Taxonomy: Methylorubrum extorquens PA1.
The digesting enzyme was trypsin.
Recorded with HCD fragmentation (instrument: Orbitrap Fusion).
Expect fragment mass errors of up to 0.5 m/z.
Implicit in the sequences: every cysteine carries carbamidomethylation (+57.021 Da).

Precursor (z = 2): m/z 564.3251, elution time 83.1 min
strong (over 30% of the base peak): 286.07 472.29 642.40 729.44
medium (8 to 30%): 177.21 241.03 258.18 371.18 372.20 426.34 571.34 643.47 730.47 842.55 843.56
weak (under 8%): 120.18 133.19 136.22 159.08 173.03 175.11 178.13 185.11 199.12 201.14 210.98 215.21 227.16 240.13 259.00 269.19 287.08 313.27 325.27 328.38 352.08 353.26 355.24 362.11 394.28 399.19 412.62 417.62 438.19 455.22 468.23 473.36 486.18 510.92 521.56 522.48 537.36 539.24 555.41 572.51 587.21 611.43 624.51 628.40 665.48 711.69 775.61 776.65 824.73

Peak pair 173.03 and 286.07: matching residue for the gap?
It works out to 113.04, which fits leucine or isoleucine (L/I) (residue mass 113.08).

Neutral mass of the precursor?
It comes to 1126.636 Da, via (m/z − 1.00728) × 2.

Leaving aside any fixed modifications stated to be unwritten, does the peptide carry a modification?
None to report.

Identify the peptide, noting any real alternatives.
TALIDPTQLR [90%]

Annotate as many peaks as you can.
| m/z | ion |
|---|---|
| 173.03 | b2 |
| 175.11 | y1 |
| 258.18 | a3 |
| 286.07 | b3 |
| 371.18 | a4 |
| 611.43 | b6 |
| 729.44 | y6 |
| 730.47 | y6 isotope |
| 842.55 | y7 |
| 843.56 | y7 isotope |

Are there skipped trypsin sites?
Count: 0.

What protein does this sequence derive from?
Uncharacterized protein (KEC54_19920, A0AAX3WB26), residues 6 to 15.